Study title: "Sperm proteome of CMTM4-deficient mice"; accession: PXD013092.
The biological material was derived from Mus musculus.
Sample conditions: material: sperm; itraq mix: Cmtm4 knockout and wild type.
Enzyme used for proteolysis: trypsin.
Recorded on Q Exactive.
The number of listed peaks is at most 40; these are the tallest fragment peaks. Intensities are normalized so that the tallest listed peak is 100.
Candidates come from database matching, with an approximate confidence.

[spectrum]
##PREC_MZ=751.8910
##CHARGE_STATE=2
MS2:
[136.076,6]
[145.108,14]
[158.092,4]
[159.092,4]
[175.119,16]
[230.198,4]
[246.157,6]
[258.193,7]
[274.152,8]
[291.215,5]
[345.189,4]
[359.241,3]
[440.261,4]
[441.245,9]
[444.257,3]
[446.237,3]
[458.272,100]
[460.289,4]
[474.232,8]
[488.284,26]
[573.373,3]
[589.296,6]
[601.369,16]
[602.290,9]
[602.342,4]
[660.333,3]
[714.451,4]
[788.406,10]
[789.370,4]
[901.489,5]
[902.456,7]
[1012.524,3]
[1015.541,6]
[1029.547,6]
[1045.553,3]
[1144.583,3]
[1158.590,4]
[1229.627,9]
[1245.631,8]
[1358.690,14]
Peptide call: (+144.10)-EAEQLGELWAGR
ID confidence: 0.99
Other candidates: -
Elemental formula: C63[13C]3H103N18[15N]O21 | Error: +1.8 ppm | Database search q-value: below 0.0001 | From protein: Uncharacterized protein C2orf81 homolog (Q9DAQ4) | Protein's organism: Mus musculus
Fragment assignments:
175.119 y1
602.342 y5
788.406 y7
901.489 y8
1029.547 y9
1158.590 y10
1229.627 y11
274.152 b1
345.189 b2
474.232 b3
602.290 b4
158.092 y1-NH3
1012.524 y9-NH3
246.157 a1
446.237 a3
159.092 imm. W
145.108 tag ion